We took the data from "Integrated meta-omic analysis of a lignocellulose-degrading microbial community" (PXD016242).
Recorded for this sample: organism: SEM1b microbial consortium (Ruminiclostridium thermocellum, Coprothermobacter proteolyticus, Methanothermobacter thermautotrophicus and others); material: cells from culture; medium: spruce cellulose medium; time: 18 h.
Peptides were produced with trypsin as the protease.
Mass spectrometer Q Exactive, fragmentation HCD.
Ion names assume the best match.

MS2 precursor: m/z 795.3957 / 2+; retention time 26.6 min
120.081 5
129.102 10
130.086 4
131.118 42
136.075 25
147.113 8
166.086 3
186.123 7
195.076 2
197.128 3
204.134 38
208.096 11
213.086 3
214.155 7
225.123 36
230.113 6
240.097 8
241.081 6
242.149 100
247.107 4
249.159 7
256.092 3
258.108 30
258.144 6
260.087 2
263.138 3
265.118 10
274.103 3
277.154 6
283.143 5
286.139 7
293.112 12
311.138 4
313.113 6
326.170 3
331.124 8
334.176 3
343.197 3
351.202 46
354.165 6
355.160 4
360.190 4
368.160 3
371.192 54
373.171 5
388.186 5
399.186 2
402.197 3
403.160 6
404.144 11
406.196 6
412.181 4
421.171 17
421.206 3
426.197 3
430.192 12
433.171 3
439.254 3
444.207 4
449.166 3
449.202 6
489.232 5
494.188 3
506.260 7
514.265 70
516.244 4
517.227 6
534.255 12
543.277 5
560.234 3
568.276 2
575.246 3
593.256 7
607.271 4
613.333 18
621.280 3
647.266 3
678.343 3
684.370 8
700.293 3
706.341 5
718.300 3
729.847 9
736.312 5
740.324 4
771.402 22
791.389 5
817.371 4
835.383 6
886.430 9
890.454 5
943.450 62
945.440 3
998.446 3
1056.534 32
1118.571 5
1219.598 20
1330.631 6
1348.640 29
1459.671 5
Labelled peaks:
147.11: y1 +K
204.13: y2 +G
351.20: y3 +F
514.27: y4 +Y
613.33: y5 +V
684.37: y6 +A
771.40: y7 +S
886.43: y8 +D
943.45: y9 +G
1056.53: y10 +L
1219.60: y11 +Y
1348.64: y12 +E
242.15: b2 +IQ
371.19: b3 +E
534.26: b4 +Y
129.10: y1-H2O
130.09: y1-NH3
186.12: y2-H2O
334.18: y3-NH3
1330.63: y12-H2O
1459.67: y13-NH3
729.85: y13-H2O 2+
225.12: b2-NH3
354.17: b3-NH3
516.24: b4-H2O
517.23: b4-NH3
214.16: a2
343.20: a3
506.26: a4
230.11: internal QE-CO
240.10: internal QE-H2O
249.16: internal YL-CO
256.09: internal DSA-H2O
258.11: internal QE
258.14: internal SAV
260.09: internal GDS
263.14: internal VY
265.12: internal EY-CO
274.10: internal DSA
277.15: internal YL
283.14: internal YF-CO
286.14: internal LGD
293.11: internal EY
311.14: internal YF
331.12: internal GDSA
368.16: internal YFG
373.17: internal LGDS
388.19: internal EYL-H2O
403.16: internal QEY-H2O
406.20: internal EYL
421.17: internal QEY
421.21: internal SAVY
449.20: internal YLGD
120.08: imm. F
136.08: imm. Y
Call: IQEYLGDSAVYFGK (0.99)
Mods: none; Molecular formula: C74H108N16O23; Bonds covered: 12 of 13; Protein: Enolase (eno, B5Y9E0); Protein positions: 409-422; Species: Coprothermobacter proteolyticus; Precursor neutral mass: 1588.777 Da; Stretches of unproven order: I1-Q2